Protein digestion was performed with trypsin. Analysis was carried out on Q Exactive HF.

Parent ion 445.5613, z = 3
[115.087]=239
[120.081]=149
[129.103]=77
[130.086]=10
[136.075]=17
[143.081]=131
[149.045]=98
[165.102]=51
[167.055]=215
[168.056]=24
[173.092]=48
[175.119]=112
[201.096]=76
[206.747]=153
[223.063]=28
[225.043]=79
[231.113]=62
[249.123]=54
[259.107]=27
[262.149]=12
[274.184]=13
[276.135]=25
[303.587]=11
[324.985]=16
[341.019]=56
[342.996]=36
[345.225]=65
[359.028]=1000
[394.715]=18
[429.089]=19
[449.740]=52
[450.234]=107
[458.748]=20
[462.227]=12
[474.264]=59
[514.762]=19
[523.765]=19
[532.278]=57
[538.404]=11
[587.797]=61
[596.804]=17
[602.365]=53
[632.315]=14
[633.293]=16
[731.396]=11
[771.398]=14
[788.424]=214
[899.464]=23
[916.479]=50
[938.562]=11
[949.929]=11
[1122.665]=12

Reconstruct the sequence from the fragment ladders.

For the precursor at m/z 445.5613 in charge state 3+, the neutral mass is 1333.662 Da.

Stepping through the y ions from the C-terminus, beginning from water plus a proton (19.018):
y1 175.119: +156.101 = R
y2 274.184: +99.065 = V
y3 345.225: +71.041 = A
y4 474.264: +129.039 = E
y5 602.365: +128.101 = K
y6 731.396: +129.031 = E
y7 788.424: +57.028 = G
y8 916.479: +128.055 = Q
MH+ minus the last y ion: 418.19 = a gap, left open

These singly charged ions give only part of the sequence: {418.19}QGEKEAVR.

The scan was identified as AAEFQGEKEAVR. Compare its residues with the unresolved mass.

AAEF accounts for the 418.19 gap (calc. 418.185).
Peptide mass: 1333.663 Da (calculated).

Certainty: secure
Assigned peaks: 175.12 [y1 +R], 274.18 [y2 +V], 345.23 [y3 +A], 474.26 [y4 +E], 602.37 [y5 +K], 731.40 [y6 +E], 788.42 [y7 +G], 394.72 [y7²⁺], 916.48 [y8 +Q], 458.75 [y8²⁺], 532.28 [y9²⁺ +F], 596.80 [y10²⁺ +E], 632.32 [y11²⁺ +A], 143.08 [b2 +AA], 771.40 [y7-NH3], 899.46 [y8-NH3], 449.74 [y8-H2O²⁺], 450.23 [y8-NH3²⁺], 523.77 [y9-NH3²⁺], 587.80 [y10-H2O²⁺], 115.09 [a2], 120.08 [immonium F]